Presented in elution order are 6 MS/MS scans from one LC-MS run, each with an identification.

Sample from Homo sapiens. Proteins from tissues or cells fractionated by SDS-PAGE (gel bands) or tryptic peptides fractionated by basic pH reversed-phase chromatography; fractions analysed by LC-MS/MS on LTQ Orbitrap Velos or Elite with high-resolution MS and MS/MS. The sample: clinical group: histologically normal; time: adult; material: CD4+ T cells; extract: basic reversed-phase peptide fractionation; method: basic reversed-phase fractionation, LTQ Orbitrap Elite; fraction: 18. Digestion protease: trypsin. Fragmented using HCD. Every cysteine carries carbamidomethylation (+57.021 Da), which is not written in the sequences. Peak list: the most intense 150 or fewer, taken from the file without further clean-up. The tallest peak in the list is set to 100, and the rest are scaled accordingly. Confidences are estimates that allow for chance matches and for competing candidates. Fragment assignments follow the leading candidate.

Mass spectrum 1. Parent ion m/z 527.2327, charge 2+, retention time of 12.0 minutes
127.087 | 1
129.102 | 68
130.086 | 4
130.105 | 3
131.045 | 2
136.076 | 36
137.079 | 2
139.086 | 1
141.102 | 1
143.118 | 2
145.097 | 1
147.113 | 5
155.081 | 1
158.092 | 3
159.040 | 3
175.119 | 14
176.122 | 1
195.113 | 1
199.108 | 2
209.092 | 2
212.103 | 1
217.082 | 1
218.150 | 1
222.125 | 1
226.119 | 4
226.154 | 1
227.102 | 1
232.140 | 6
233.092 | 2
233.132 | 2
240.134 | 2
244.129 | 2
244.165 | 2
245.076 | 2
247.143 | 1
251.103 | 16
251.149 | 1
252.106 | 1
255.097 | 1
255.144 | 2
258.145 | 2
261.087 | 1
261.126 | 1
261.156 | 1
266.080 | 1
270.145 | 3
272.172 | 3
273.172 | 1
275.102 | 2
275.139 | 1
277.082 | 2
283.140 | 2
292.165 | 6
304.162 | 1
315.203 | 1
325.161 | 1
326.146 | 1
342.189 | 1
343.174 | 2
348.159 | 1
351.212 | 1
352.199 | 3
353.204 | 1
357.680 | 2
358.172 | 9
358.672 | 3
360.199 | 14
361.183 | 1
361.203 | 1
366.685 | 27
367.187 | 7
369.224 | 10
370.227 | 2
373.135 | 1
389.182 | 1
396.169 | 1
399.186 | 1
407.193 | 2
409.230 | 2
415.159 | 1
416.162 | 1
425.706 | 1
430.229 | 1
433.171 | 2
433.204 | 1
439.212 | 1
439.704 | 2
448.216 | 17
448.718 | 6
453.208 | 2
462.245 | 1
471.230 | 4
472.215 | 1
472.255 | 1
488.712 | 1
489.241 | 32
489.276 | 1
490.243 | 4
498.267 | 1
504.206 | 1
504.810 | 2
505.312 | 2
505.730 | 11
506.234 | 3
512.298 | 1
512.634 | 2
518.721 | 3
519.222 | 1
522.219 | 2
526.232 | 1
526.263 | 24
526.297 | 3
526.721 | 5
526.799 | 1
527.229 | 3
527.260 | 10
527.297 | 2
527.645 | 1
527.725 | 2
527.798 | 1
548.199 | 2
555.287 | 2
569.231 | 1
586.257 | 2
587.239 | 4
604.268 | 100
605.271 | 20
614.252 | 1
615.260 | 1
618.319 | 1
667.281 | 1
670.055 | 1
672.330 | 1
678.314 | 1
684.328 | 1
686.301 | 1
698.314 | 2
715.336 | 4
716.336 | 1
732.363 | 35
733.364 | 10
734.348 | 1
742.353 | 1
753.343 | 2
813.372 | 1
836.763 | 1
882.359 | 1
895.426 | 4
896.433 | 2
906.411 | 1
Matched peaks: y1 (175.119) | y2 (232.140) | y3 (360.199) | y4 (489.241) | y5 (604.268) | y6 (732.363) | y6(2+) (366.685) | y7 (895.426) | y7(2+) (448.216) | b1 (159.040) | y1-17 (158.092) | y3-18 (342.189) | y3-17 (343.174) | y4-18 (471.230) | y4-17 (472.215) | y5-18 (586.257) | y5-17 (587.239) | y6-17 (715.336) | y6-18(2+) (357.680) | y6-17(2+) (358.172) | y7-18(2+) (439.212) | y7-17(2+) (439.704) | b3-17 (433.171) | b4-17 (548.199) | a1 (131.045) | parent-17(2+) (518.721) | parent(2+) (527.229) | int DE-28 (217.082) | int KD (244.129) | int DE (245.076) | int YK (292.165) | int DEQ (373.135) | int YKD (407.193) | immonium Y (136.076) | immonium Y isotope (137.079) | y1 isotope (176.122) | y6-17(2+) isotope (358.672) | y3 isotope (361.203) | y6(2+) isotope (367.187) | y7(2+) isotope (448.718) | y4 isotope (490.243) | parent-17(2+) isotope (519.222) | y5 isotope (605.271) | y6-17 isotope (716.336) | y6 isotope (733.364) | y7 isotope (896.433)
Rank 1: [Carbamyl]-DYKDEQGR
Confidence in the match: very high
Formula: C42H64N14O18
Protein's organism: Homo sapiens

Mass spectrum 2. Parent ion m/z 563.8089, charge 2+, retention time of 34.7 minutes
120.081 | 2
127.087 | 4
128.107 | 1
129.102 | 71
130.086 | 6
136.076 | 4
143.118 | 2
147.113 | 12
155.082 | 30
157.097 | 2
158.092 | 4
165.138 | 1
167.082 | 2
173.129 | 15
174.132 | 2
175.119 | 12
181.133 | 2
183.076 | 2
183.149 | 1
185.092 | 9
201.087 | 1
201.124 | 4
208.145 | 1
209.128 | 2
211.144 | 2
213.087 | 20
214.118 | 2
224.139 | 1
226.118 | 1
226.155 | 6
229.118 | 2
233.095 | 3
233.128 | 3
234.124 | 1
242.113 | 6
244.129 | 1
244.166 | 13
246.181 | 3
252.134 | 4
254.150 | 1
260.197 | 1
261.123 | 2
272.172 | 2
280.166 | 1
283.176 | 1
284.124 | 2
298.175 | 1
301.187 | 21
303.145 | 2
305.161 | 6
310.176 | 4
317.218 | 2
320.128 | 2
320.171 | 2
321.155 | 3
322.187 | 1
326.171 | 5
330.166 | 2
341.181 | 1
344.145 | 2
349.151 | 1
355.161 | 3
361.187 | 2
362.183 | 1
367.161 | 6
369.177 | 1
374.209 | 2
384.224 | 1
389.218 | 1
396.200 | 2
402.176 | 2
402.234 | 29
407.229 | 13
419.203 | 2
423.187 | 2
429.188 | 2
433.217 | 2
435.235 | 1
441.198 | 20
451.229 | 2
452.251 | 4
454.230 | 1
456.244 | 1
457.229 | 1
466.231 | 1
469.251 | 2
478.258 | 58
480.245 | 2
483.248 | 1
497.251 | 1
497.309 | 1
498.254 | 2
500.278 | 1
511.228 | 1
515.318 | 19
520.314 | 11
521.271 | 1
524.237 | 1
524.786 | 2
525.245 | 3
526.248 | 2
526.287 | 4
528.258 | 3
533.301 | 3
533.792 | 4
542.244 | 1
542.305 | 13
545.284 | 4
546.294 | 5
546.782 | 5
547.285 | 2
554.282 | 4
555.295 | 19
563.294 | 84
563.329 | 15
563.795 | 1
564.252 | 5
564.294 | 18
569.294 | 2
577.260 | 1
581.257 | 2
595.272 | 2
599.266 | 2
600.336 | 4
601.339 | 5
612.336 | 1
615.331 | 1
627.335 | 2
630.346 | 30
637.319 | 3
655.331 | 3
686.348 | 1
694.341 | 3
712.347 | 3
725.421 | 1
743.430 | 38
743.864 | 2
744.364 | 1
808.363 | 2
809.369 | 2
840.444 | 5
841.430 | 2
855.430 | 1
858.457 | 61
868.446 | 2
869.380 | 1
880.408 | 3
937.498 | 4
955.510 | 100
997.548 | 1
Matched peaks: y1 (147.113) | y2 (244.166) | y3 (301.187) | y4 (402.234) | y5 (515.318) | y6 (630.346) | y7 (743.430) | y8 (858.457) | y9 (955.510) | y9(2+) (478.258) | y1-18 (129.102) | y1-17 (130.086) | y2-18 (226.155) | y3-18 (283.176) | y4-18 (384.224) | y5-18 (497.309) | y6-18 (612.336) | y7-18 (725.421) | y8-18 (840.444) | y8-17 (841.430) | y9-18 (937.498) | y9-18(2+) (469.251) | b2-17 (252.134) | b3-17 (367.161) | b4-17 (480.245) | b5-17 (595.272) | parent-17(2+) (555.295) | int GP-28 (127.087) | int GP (155.082) | int PD-28 (185.092) | int DI-28 (201.124) | int PD (213.087) | int DI (229.118) | int PDI (326.171) | int DIT (330.166) | int DID (344.145) | int PDID (441.198) | int DIDI (457.229) | int PDIDI (554.282) | int PDIDIT (655.331)
Rank 1: [Carbamyl]-KPDIDITGPK
Confidence in the match: very high
Formula: C49H83N13O17
Protein's organism: Homo sapiens

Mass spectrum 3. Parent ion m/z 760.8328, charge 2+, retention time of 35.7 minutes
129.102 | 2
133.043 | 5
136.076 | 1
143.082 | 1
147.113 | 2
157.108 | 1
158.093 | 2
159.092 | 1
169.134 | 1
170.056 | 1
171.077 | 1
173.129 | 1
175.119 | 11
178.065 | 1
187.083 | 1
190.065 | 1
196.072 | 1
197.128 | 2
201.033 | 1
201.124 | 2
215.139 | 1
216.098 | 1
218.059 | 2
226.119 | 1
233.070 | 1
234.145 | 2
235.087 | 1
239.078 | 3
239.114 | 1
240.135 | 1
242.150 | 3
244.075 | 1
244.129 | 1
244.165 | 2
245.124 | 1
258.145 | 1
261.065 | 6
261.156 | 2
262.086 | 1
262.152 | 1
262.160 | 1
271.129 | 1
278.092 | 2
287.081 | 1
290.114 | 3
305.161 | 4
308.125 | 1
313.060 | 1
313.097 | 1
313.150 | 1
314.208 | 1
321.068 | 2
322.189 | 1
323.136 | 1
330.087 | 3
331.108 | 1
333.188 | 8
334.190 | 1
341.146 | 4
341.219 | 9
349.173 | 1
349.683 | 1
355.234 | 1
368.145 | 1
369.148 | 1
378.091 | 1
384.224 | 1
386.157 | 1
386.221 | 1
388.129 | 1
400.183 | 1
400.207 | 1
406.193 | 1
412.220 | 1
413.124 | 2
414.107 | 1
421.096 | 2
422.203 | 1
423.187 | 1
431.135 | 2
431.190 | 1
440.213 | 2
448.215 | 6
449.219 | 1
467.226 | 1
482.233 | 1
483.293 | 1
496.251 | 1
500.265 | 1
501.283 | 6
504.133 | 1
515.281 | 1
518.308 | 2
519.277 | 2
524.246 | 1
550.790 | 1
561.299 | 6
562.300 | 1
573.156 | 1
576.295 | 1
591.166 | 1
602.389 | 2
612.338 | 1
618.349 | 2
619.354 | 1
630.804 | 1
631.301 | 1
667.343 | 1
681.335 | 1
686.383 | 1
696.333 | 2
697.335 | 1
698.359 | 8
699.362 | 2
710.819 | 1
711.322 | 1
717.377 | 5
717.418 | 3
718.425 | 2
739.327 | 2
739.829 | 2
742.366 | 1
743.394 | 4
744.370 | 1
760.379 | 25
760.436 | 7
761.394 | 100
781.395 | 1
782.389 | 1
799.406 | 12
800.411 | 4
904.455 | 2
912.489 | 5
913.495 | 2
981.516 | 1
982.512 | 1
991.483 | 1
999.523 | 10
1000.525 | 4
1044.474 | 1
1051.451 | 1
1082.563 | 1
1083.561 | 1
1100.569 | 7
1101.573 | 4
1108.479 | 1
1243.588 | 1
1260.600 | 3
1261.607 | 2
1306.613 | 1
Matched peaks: y1 (175.119) | y2 (262.152) | y3 (333.188) | y4 (448.215) | y5 (561.299) | y6 (698.359) | y6(2+) (349.683) | y7 (799.406) | y7(2+) (400.207) | y8 (912.489) | y9 (999.523) | y9(2+) (500.265) | y10 (1100.569) | y10(2+) (550.790) | y11 (1260.600) | y11(2+) (630.804) | y12(2+) (710.819) | b2 (261.065) | b3 (421.096) | y1-18 (157.108) | y1-17 (158.093) | y2-17 (245.124) | y4-17 (431.190) | y6-17 (681.335) | y7-18 (781.395) | y9-18 (981.516) | y10-18 (1082.563) | b4-18 (504.133) | b5-18 (591.166) | a2 (233.070) | int SL-28 (173.129) | int LT-18 (197.128) | int SL (201.124) | int LT (215.139) | int TH (239.114) | int CT-18 (244.075) | int CT (262.086) | int CC (321.068) | int THLD (467.226) | immonium C(cam) (133.043) | y3 isotope (334.190) | y4 isotope (449.219) | y5 isotope (562.300) | y11(2+) isotope (631.301) | y6 isotope (699.362) | y12(2+) isotope (711.322) | y7 isotope (800.411) | y8 isotope (913.495) | y9-18 isotope (982.512) | y9 isotope (1000.525) | y10-18 isotope (1083.561) | y10 isotope (1101.573) | y11 isotope (1261.607)
Rank 1: [Carbamyl]-GCCTSLTHLDASR
Confidence in the match: very high
Formula: C58H97N21O23S2
Protein's organism: Homo sapiens

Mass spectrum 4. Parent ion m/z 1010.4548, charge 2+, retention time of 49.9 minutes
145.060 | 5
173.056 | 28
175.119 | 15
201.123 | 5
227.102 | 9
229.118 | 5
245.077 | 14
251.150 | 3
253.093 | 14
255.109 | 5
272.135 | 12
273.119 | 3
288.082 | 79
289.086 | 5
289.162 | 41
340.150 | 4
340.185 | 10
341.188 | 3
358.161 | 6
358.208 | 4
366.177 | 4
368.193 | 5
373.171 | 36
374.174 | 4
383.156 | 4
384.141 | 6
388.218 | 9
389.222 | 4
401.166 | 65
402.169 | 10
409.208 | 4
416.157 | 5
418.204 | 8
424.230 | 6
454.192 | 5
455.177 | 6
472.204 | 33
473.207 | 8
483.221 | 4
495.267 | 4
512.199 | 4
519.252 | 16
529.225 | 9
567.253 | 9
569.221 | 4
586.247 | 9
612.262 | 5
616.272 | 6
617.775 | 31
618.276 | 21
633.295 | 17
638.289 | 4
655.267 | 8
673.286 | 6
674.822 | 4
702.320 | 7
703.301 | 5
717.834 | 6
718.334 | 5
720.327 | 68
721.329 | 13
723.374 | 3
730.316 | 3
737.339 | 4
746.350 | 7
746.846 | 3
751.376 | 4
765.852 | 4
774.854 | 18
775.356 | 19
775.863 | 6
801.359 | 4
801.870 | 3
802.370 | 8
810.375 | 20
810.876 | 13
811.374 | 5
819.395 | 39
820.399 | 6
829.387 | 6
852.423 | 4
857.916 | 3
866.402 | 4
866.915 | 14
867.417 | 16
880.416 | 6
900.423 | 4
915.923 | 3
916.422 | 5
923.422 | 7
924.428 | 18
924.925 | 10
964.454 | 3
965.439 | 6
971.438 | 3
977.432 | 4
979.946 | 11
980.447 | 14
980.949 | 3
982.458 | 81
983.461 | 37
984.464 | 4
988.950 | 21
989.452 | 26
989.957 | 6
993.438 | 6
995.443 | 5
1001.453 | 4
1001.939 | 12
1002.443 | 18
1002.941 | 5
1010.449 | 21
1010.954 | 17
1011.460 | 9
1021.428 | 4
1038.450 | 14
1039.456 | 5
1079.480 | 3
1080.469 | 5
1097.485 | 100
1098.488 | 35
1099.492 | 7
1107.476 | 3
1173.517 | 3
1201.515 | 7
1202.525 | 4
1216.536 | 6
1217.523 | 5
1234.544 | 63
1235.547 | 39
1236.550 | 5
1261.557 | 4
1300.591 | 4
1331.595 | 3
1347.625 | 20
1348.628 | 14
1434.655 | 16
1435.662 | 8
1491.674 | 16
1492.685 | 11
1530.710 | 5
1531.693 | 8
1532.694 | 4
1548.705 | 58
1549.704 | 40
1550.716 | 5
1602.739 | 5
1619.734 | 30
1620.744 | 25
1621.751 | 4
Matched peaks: y1 (175.119) | y2 (289.162) | y3 (418.204) | y4 (519.252) | y5 (633.295) | y6 (720.327) | y7 (819.395) | y8 (982.458) | y9 (1097.485) | y10 (1234.544) | y10(2+) (617.775) | y11 (1347.625) | y12 (1434.655) | y12(2+) (717.834) | y13 (1491.674) | y13(2+) (746.350) | y14 (1548.705) | y14(2+) (774.854) | y15 (1619.734) | y15(2+) (810.375) | y16(2+) (866.915) | y17(2+) (924.428) | b1 (173.056) | b2 (288.082) | b3 (401.166) | b4 (472.204) | b5 (529.225) | b6 (586.247) | b9 (923.422) | b10 (1038.450) | b11 (1201.515) | b12 (1300.591) | y2-17 (272.135) | y5-17 (616.272) | y6-18 (702.320) | y6-17 (703.301) | y7-17 (802.370) | y8-18 (964.454) | y8-17 (965.439) | y9-18 (1079.480) | y10-18 (1216.536) | y10-17 (1217.523) | y13-18(2+) (737.339) | y14-18(2+) (765.852) | y16-18(2+) (857.916) | b3-18 (383.156) | b4-18 (454.192) | b7-18 (655.267) | a1 (145.060) | a3 (373.171) | a11 (1173.517) | parent-18(2+) (1001.453) | parent-17(2+) (1001.939) | parent(2+) (1010.449) | int SL (201.123) | int DL (229.118) | int LH (251.150) | int HD (253.093) | int AGGS (273.119) | int LHD (366.177) | int HDY (416.157) | b2 isotope (289.086) | a3 isotope (374.174) | b3 isotope (402.169) | b4 isotope (473.207) | y10(2+) isotope (618.276) | y12(2+) isotope (718.334) | y6 isotope (721.329) | y13(2+) isotope (746.846) | y14(2+) isotope (775.356) | y14(2+) 2nd isotope (775.863) | y15(2+) isotope (810.876) | y15(2+) 2nd isotope (811.374) | y7 isotope (820.399) | y16(2+) isotope (867.417) | y17(2+) isotope (924.925) | y8 isotope (983.461) | y8 2nd isotope (984.464) | parent-17(2+) isotope (1002.443) | parent-17(2+) 2nd isotope (1002.941) | parent(2+) isotope (1010.954) | parent(2+) 2nd isotope (1011.460) | b10 isotope (1039.456) | y9 isotope (1098.488) | y9 2nd isotope (1099.492) | b11 isotope (1202.525) | y10 isotope (1235.547) | y10 2nd isotope (1236.550) | y11 isotope (1348.628) | y12 isotope (1435.662) | y13 isotope (1492.685) | y14 isotope (1549.704) | y14 2nd isotope (1550.716) | y15 isotope (1620.744) | y15 2nd isotope (1621.751)
Rank 1: [Carbamyl]-EDLAGGSLHDYVSNTENR
Confidence in the match: very high
Formula: C82H126N26O34
Protein's organism: Homo sapiens

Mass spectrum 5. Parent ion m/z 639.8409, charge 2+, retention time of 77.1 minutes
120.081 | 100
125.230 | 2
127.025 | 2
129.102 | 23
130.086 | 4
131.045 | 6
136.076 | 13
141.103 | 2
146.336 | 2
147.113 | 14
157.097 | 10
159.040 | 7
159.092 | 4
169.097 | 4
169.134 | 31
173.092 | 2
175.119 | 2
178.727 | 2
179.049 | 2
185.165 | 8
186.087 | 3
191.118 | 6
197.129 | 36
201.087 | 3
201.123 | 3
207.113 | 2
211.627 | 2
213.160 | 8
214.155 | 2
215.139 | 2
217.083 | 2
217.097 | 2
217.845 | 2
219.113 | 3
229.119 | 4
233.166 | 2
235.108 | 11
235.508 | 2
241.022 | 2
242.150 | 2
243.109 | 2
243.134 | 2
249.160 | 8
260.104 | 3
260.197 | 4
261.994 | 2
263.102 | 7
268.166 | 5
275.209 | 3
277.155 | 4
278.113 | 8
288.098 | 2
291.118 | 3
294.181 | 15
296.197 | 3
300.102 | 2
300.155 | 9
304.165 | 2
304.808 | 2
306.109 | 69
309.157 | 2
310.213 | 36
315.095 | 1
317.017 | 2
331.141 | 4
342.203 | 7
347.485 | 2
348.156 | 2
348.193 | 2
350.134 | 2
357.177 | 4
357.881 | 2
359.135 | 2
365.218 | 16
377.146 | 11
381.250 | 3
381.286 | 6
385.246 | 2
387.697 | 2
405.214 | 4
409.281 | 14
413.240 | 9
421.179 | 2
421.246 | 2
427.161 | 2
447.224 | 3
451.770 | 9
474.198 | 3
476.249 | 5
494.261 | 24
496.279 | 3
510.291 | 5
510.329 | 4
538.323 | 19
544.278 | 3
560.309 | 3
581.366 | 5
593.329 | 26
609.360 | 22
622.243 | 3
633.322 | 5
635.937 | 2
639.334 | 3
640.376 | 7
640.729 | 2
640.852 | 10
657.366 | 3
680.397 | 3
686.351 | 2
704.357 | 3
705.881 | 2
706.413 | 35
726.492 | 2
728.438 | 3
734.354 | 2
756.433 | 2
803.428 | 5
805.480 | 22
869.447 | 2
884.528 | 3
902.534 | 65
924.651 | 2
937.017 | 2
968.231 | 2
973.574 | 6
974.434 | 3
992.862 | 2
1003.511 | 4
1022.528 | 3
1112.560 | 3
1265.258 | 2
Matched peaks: y1 (147.113) | y2 (294.181) | y3 (365.218) | y4 (494.261) | y5 (593.329) | y6 (706.413) | y7 (805.480) | y8 (902.534) | y8(2+) (451.770) | y9 (973.574) | b1 (159.040) | b2 (306.109) | b3 (377.146) | b4 (474.198) | b6 (686.351) | y1-18 (129.102) | y1-17 (130.086) | y2-17 (277.155) | y3-17 (348.193) | y4-18 (476.249) | y8-18 (884.528) | b2-18 (288.098) | b3-18 (359.135) | a1 (131.045) | a2 (278.113) | int AP-28 (141.103) | int AP (169.097) | int PV-28 (169.134) | int EA-28 (173.092) | int VI-28 (185.165) | int FA-28 (191.118) | int PV (197.129) | int EA (201.087) | int VE-28 (201.123) | int VI (213.160) | int FA (219.113) | int VE (229.119) | int APV (268.166) | int VEA (300.155) | int PVI (310.213) | int IVE (342.203) | int EAF (348.156) | int APVI (381.250) | int PVIV (409.281) | int IVEA (413.240) | int VEAF (447.224) | int PVIVE (538.323) | int PVIVEA (609.360) | immonium F (120.081)
Rank 1: [Carbamyl]-DFAPVIVEAFK
Confidence in the match: very high
Formula: C61H91N13O17
Protein's organism: Homo sapiens

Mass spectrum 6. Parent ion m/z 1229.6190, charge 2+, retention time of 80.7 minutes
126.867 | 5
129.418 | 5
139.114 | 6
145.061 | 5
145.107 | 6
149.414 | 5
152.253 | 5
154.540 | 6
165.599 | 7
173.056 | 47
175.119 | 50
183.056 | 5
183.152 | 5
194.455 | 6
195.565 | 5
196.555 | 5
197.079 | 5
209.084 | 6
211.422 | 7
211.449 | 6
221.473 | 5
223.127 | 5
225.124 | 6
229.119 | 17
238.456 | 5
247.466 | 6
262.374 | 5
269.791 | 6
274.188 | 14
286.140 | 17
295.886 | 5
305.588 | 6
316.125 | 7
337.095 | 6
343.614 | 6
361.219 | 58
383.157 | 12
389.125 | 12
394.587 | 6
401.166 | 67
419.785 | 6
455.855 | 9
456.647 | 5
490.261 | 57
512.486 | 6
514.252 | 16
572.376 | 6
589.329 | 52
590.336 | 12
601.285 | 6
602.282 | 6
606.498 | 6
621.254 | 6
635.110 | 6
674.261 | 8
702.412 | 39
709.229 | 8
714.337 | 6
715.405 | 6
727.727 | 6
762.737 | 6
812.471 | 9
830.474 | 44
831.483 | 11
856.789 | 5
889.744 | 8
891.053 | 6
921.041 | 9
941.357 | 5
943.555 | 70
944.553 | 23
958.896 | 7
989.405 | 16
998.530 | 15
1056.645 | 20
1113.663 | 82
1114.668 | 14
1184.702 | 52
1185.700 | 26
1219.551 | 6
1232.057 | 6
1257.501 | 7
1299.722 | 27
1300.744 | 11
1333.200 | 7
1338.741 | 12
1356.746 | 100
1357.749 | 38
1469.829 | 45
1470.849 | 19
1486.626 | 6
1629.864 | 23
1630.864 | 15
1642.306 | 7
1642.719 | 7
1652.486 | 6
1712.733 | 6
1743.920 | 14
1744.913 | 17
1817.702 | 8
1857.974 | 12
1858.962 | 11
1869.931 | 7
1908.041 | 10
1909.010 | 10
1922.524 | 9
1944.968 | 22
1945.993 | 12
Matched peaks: y1 (175.119) | y2 (274.188) | y3 (361.219) | y4 (490.261) | y5 (589.329) | y6 (702.412) | y7 (830.474) | y8 (943.555) | y9 (1056.645) | y10 (1113.663) | y11 (1184.702) | y12 (1299.722) | y13 (1356.746) | y14 (1469.829) | y15 (1629.864) | y16 (1743.920) | y17 (1857.974) | y18 (1944.968) | b1 (173.056) | b2 (286.140) | b3 (401.166) | b4 (514.252) | b5 (601.285) | b8 (989.405) | b17 (1869.931) | y7-18 (812.471) | y13-18 (1338.741) | b3-18 (383.157) | b11-17 (1257.501) | a1 (145.061) | int LD (229.119) | int SNN (316.125) | int NNC (389.125) | y5 isotope (590.336) | y7 isotope (831.483) | y8 isotope (944.553) | y10 isotope (1114.668) | y11 isotope (1185.700) | y13 isotope (1357.749) | y15 isotope (1630.864) | y16 isotope (1744.913) | y17 isotope (1858.962)
Rank 1: [Carbamyl]-ELDLSNNCLGDAGILQLVESVR
Confidence in the match: very high
Formula: C102H172N30O38S
Protein's organism: Homo sapiens